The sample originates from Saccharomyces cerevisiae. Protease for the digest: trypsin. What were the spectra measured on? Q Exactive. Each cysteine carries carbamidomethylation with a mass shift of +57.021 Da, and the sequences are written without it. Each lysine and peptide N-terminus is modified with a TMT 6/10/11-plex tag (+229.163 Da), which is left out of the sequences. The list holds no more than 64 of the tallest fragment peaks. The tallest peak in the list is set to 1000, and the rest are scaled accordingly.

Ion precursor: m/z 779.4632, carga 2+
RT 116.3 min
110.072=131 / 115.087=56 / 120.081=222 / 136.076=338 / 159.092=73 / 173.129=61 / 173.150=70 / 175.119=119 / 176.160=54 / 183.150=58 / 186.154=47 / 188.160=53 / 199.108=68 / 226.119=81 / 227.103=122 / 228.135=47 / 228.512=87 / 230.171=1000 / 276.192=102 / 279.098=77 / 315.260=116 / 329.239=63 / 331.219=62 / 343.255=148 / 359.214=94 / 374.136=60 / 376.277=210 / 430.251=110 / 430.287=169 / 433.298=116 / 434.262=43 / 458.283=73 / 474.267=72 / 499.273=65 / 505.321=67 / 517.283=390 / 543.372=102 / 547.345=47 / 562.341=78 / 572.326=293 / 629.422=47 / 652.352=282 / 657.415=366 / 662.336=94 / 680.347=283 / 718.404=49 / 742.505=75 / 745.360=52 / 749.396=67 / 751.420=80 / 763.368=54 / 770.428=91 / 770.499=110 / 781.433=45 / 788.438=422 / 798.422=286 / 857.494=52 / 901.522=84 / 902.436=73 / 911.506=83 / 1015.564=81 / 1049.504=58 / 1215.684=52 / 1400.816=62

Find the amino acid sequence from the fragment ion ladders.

The precursor at m/z 779.4632 with charge 2+ has a neutral mass of 1556.912 Da.

y series | from C-terminus | start H2O + H+ (19.018):
y1 376.277: +357.259 = K(+229.16)
y2 433.298: +57.021 = G
y3 562.341: +129.043 = E
y5 788.438: +226.097 = a gap that could be E + P
y6 901.522: +113.084 = L/I
y7 1015.564: +114.042 = N
y9 1215.684: +200.120 = a gap that could be L/I + S, or T + V
From the last y ion up to MH+: 342.24 = L/I with the terminal +229.16

From the N-terminus, the b series, with one proton (1.007) as its origin:
b1 343.255: +342.248 = L/I with the terminal +229.16
b2 430.287: +87.032 = S
b3 543.372: +113.085 = L/I
b4 657.415: +114.043 = N
b5 770.499: +113.084 = L/I

So far the sequence reads LSLNL[226.097 Da]EGK, with masses in place of the unread parts. L is written for L/I.

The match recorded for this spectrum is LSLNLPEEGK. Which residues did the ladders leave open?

226.097: PE, 226.095 by calculation
Its calculated mass is 1556.918 Da, and the precursor gives 1556.912.

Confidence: 99%
Peak assignments:
- 230.17: cleaved tag
- 315.26: a1
- 343.26: b1
- 376.28: y1
- 430.29: b2
- 433.30: y2
- 543.37: b3
- 562.34: y3
- 629.42: a4
- 657.42: b4
- 742.51: a5
- 770.43: y5-H2O
- 770.50: b5
- 788.44: y5
- 901.52: y6
- 1015.56: y7
- 1215.68: y9